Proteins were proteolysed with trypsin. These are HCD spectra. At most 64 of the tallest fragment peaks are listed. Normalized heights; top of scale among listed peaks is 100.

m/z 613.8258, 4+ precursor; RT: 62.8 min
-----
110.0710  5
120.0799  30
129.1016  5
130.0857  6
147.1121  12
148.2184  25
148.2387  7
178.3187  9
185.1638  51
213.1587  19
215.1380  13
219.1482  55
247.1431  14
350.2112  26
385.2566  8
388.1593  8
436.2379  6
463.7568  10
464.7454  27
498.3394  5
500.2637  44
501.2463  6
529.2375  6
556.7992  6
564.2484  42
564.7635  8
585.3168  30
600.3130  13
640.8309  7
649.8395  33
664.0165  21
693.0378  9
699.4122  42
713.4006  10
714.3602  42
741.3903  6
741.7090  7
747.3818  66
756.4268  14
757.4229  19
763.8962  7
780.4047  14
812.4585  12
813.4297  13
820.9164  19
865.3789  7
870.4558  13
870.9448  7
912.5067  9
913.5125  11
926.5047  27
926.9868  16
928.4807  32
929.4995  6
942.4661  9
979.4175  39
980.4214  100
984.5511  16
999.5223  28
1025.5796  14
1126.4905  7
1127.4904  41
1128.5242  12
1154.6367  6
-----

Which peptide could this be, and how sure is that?
IVYSHLVNVEEGLAGGDPIRGEK (0.99)

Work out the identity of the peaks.
immonium H (110.07), y1-H2O (129.10), y1-NH3 (130.09), y1 (147.11), a2 (185.16), b2 (213.16), y6²⁺ (350.21), int YSH (388.16), y8²⁺ (436.24), b8²⁺ (463.76), y9²⁺ (464.75), y10²⁺ (500.26), int YSHL (501.25), y11²⁺ (556.80), y12²⁺ (585.32), b5 (600.31), y13-H2O²⁺ (640.83), y13²⁺ (649.84), y19³⁺ (664.02), y20³⁺ (693.04), y6 (699.41), b6 (713.40), y14²⁺ (714.36), y21³⁺ (747.38), y15²⁺ (763.90), y22³⁺ (780.40), b7 (812.46), y16²⁺ (820.92), y17²⁺ (870.46), b8 (926.50), y18²⁺ (926.99), y9 (928.48), y10 (999.52), b9 (1025.58), b10 (1154.64)